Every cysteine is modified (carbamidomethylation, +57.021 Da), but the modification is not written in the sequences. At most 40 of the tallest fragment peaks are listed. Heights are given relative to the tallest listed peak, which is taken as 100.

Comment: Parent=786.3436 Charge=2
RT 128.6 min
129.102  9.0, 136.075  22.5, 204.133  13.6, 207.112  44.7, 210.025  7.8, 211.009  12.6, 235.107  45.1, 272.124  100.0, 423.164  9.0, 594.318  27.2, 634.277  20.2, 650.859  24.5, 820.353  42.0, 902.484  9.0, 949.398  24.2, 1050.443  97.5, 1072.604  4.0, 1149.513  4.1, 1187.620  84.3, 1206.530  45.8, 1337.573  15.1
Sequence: AYMGVTEWSDEQR
Certainty: 99%
Modified residues: none | Formula: C67H98N18O24S | Calculated mass: 1570.6722 Da | Error: +0.3 ppm | Source protein: Epimerase/dehydratase-related protein (PP_5305, Q88C78) | Taxon: Pseudomonas putida | Precursor neutral mass: 1570.673 Da
Annotated peaks:
129.102  9.0 = ?, 136.075  22.5 = immonium Y, 204.133  13.6 = ?, 207.112  44.7 = a2, 210.025  7.8 = ?, 211.009  12.6 = ?, 235.107  45.1 = b2, 272.124  100.0 = ?, 423.164  9.0 = b4, 594.318  27.2 = ?, 634.277  20.2 = y5, 650.859  24.5 = ?, 820.353  42.0 = y6, 902.484  9.0 = ?, 949.398  24.2 = y7, 1050.443  97.5 = y8, 1072.604  4.0 = ?, 1149.513  4.1 = y9, 1187.620  84.3 = ?, 1206.530  45.8 = y10, 1337.573  15.1 = y11

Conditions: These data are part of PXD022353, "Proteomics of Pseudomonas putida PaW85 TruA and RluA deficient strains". The sample comes from Pseudomonas putida KT2440. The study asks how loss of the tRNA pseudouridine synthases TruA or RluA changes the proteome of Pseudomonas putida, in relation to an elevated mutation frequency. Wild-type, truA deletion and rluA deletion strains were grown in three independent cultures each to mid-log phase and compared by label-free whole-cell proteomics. Experimental condition: strain: PaW85 (KT2440 isogenic); material: whole cells; genotype: rluA deletion; medium: M9 glucose + casamino acids; time: mid-log phase. Digest: trypsin. Instrument: LTQ Orbitrap XL.